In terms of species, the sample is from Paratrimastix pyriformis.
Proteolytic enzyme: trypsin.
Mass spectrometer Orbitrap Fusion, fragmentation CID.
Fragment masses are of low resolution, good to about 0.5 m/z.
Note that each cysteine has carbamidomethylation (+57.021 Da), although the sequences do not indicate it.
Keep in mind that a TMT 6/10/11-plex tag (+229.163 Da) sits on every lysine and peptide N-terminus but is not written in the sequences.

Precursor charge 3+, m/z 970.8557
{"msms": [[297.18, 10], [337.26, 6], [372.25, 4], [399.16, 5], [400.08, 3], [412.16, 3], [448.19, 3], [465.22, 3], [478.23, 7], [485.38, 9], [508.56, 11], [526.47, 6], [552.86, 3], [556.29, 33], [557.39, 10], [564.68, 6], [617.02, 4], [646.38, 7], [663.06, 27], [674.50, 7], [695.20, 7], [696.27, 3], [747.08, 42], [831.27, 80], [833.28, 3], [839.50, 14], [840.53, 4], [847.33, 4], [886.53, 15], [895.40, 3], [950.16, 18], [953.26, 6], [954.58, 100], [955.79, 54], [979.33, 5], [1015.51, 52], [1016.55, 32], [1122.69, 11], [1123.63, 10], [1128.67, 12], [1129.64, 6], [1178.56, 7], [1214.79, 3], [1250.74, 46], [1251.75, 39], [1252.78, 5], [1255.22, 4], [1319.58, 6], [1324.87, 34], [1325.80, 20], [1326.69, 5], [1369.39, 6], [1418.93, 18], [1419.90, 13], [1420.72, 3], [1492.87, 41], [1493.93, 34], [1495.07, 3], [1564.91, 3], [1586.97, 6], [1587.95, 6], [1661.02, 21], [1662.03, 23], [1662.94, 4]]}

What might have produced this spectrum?
AALAPWDPAQPAPAPVLPAGSHYEVR [firm]

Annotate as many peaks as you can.
1015.51 = y9, 508.56 = y9(2+), 1128.67 = y10, 1324.87 = y12, 663.06 = y12(2+), 1492.87 = y14, 747.08 = y14(2+), 1661.02 = y16, 831.27 = y16(2+), 979.33 = y19(2+), 372.25 = b2, 485.38 = b3, 556.29 = b4, 839.50 = b6, 954.58 = b7, 1122.69 = b9, 1250.74 = b10, 1418.93 = b12, 1586.97 = b14, 557.39 = b4+i, 840.53 = b6+i, 1016.55 = y9+i, 1251.75 = b10+i, 1325.80 = y12+i, 1419.90 = b12+i, 1493.93 = y14+i, 1587.95 = b14+i, 1662.03 = y16+i

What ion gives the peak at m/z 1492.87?
m/z 1492.87 is y14: the last 14 residues (PAPVLPAGSHYEVR), charge 1+.

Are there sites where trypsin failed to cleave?
Count: 0.

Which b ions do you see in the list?
b2, b3, b4, b6, b7, b9, b10, b12 and b14.

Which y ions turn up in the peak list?
y9, y10, y12, y14, y16 and y19.